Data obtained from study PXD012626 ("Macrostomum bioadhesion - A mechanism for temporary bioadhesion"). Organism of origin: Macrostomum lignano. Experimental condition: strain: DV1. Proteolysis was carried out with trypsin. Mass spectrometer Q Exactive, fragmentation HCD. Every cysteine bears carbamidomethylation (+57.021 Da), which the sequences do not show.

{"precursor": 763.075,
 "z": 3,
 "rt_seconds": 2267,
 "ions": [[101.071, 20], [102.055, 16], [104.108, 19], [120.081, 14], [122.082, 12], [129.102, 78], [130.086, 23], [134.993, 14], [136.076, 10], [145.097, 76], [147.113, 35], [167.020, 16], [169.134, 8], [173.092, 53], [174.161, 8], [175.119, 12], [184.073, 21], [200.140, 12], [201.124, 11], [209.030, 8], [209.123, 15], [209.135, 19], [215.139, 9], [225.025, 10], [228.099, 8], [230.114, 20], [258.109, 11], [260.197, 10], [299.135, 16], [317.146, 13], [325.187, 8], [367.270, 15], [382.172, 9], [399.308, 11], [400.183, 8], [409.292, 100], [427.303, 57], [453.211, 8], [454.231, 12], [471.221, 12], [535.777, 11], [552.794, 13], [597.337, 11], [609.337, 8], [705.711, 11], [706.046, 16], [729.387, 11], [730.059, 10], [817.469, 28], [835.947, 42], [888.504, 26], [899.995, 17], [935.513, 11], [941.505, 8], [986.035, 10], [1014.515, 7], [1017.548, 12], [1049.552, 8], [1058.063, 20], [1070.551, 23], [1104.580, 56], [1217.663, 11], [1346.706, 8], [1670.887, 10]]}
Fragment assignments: {"101.071": "imm(Q)", "102.055": "imm(E)", "129.102": "y1-H2O", "130.086": "y1-NH3", "145.097": "a2", "147.113": "y1", "173.092": "b2", "200.140": "int(AK)", "201.124": "int(IS)", "215.139": "int(TI)", "230.114": "b3", "258.109": "int(QE)", "260.197": "y2", "299.135": "b4-H2O", "317.146": "b4", "325.187": "int(PVQ)", "400.183": "b5-H2O", "454.231": "int(PVQE)", "471.221": "b6-H2O", "535.777": "b11^2", "552.794": "y10^2", "609.337": "y11^2", "705.711": "y20^3", "706.046": "y20^3+i", "729.387": "y21^3", "817.469": "y7", "835.947": "y15^2", "888.504": "y8", "899.995": "y16^2", "935.513": "y17^2", "941.505": "b10", "986.035": "y18^2", "1014.515": "b20^2", "1017.548": "y9", "1049.552": "y20-NH3^2", "1058.063": "y20^2", "1070.551": "b11", "1104.580": "y10", "1217.663": "y11", "1346.706": "y12", "1670.887": "y15"}
First choice: TAGSTAKPVQEISEAGGRWTIK
ID confidence: 99%
PTMs: none
Theoretical neutral mass: 2286.1968 Da
Explained intensity: 66%
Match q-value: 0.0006
Precursor neutral mass: 2286.203 Da
Residues whose order the peaks leave open: P8-Q10, G16-T20